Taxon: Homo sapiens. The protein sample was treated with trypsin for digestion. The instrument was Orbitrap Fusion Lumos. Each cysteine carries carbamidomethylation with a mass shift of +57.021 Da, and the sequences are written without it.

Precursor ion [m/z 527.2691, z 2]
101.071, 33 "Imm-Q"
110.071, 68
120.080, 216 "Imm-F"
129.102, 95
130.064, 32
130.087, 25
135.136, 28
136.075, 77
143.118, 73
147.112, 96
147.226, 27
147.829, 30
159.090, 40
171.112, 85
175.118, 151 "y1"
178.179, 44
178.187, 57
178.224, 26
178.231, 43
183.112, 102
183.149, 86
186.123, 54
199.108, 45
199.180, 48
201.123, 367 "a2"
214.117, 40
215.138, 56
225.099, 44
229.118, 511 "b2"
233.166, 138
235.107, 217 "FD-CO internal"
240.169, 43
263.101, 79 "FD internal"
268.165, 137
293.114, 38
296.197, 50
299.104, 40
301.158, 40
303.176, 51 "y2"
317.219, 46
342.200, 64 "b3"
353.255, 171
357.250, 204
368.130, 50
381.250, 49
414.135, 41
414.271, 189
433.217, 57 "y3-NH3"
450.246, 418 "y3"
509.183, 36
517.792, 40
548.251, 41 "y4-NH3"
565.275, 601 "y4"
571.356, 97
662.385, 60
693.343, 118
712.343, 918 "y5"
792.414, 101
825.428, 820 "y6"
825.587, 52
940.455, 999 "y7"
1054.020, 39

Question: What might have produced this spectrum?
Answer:
  IDLFDFQR, 99%

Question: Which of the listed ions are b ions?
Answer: b2 and b3.

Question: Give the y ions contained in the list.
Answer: y1, y2, y3, y4, y5, y6 and y7.

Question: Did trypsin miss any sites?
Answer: The peptide contains none.